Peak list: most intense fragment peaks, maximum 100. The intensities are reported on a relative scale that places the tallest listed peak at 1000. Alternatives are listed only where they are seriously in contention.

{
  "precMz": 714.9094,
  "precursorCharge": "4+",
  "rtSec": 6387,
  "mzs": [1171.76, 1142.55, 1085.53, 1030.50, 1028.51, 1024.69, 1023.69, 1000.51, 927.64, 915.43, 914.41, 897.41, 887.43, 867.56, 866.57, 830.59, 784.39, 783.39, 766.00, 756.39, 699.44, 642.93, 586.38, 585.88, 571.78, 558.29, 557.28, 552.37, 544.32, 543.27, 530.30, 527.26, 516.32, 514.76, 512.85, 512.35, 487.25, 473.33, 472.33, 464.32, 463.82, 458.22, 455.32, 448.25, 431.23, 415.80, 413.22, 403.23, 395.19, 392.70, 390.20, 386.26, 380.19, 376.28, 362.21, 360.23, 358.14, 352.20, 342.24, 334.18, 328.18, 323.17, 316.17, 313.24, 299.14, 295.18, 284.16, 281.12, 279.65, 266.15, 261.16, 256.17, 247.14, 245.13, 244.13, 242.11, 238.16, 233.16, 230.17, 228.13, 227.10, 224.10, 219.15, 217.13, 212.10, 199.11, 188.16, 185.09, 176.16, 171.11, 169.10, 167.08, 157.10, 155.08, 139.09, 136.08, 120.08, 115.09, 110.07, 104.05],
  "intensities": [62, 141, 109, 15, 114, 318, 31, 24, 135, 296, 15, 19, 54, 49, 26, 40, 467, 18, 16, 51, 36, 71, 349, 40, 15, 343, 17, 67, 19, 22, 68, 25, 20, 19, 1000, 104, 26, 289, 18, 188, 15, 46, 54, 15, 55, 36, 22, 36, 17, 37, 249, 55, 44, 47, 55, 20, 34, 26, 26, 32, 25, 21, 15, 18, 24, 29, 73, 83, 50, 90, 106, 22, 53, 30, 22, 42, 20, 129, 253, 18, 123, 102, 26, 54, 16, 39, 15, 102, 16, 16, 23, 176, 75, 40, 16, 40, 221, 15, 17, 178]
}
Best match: [TMT6plex]-C[Carbamidomethyl]PAPEMLGGPSVFIFPPK[TMT6plex]PK[TMT6plex] [99%]
PTMs: a TMT 6/10/11-plex tag on the N-terminus, carbamidomethylation on C1, a TMT 6/10/11-plex tag on K18 and a TMT 6/10/11-plex tag on K20
Elemental formula: C126[13C]12H217N26[15N]3O31S2
Mass error: +1.2 ppm
Intensity explained: 86%
Cleavages seen: 16 of 19
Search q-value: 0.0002
Measured neutral mass: 2855.608 Da
Residues the ladder does not order: P4-E5, P10-S11, V12-F13
Fragment annotation: 376.28 -> y1+ | 473.33 -> y2+ | 830.59 -> y3+ | 415.80 -> y3++ | 927.64 -> y4+ | 464.32 -> y4++ | 1024.69 -> y5+ | 512.85 -> y5++ | 342.24 -> y5+++ | 1171.76 -> y6+ | 586.38 -> y6++ | 642.93 -> y7++ | 766.00 -> y9++ | 390.20 -> b1+ | 487.25 -> b2+ | 558.29 -> b3+ | 784.39 -> b5+ | 915.43 -> b6+ | 1028.51 -> b7+ | 1085.53 -> b8+ | 1142.55 -> b9+ | 455.32 -> y2-H2O+ | 897.41 -> b6-H2O+ | 362.21 -> a1+ | 530.30 -> a3+ | 756.39 -> a5+ | 887.43 -> a6+ | 1000.51 -> a7+ | 155.08 -> int. GP | 157.10 -> int. PS-CO | 167.08 -> int. PS-H2O | 169.10 -> int. PA | 171.11 -> int. LG | 185.09 -> int. PS | 199.11 -> int. PE-CO | 212.10 -> int. GGP | 217.13 -> int. FP-CO | 219.15 -> int. VF-CO | 224.10 -> int. GPS-H2O | 227.10 -> int. PE | 228.13 -> int. LGG | 233.16 -> int. FI-CO | 242.11 -> int. GPS | 245.13 -> int. FP | 247.14 -> int. VF | 261.16 -> int. FI | 266.15 -> int. PAP | 284.16 -> int. PSV | 299.14 -> int. GGPS | 316.17 -> int. SVF-H2O | 334.18 -> int. SVF | 358.14 -> int. PEM | 360.23 -> int. VFI | 395.19 -> int. PAPE | 431.23 -> int. PSVF | 544.32 -> int. PSVFI | 552.37 -> int. PPK[TMT6plex] | 699.44 -> int. FPPK[TMT6plex] | 104.05 -> M immonium | 120.08 -> F immonium | 230.17 -> intact tag

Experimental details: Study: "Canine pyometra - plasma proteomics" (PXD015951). Sample species: Canis lupus familiaris. Recorded for this sample: material: blood plasma. Digestion: trypsin. Mass spectrometer: Q Exactive Plus.